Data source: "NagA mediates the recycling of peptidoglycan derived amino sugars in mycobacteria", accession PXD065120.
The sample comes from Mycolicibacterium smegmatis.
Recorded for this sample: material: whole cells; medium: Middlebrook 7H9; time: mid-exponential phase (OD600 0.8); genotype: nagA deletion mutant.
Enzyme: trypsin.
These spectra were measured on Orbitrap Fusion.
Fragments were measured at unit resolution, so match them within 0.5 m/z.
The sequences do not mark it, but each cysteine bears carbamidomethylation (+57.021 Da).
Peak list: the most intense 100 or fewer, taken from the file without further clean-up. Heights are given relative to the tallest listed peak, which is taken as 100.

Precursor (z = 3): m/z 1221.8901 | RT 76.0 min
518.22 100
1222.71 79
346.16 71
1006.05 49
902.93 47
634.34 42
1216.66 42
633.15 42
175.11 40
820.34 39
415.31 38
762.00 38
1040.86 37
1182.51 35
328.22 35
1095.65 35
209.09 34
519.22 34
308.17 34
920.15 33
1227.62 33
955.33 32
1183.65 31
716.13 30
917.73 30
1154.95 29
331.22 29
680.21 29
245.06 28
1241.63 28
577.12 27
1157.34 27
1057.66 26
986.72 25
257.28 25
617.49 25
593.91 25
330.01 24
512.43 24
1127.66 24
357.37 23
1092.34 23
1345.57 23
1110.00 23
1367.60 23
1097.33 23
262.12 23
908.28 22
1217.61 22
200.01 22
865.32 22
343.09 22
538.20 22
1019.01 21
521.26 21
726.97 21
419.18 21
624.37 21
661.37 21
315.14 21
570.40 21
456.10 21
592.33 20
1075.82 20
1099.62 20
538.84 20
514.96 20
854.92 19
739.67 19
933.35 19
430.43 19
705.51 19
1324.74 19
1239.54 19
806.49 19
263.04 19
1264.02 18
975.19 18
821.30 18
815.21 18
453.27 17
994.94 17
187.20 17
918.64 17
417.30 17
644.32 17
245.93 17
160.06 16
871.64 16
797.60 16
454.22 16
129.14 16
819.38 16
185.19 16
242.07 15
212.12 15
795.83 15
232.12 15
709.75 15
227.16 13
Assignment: AHVFHSWSAQEEISPM[Oxidation]TVTAAQGSYLWDGDGNR
P(correct): 99%
Mods: oxidation on M16; Elemental formula: C160H231N45O53S; Matched intensity: 27%; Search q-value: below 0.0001; From protein: Adenosylmethionine--8-amino-7-oxononanoate transaminase (MSMEG_2450, A0QV52); Position in protein: 32-64; Measured neutral mass: 3662.648 Da; Order not shown by the fragments: A1-H2, F4-H5, S6-W7, S8-A9, Q10-E12, S14-A21, Y25-L26, G29-D30, G31-N32
Peaks accounted for: 175.11 -> y1 | 209.09 -> b2 | 308.17 -> b3 | 328.22 -> y3-18 | 346.16 -> y3 | 512.43 -> b9^2 | 518.22 -> y5 | 519.22 -> y5 M+1 | 592.33 -> b5 | 633.15 -> y6 | 705.51 -> b12^2 | 762.00 -> b13^2 | 819.38 -> y7 | 865.32 -> b7 | 1095.65 -> y9 | 1182.51 -> y10 | 1183.65 -> y10 M+1 | 1239.54 -> y11 | 1241.63 -> b23^2 | 1367.60 -> y12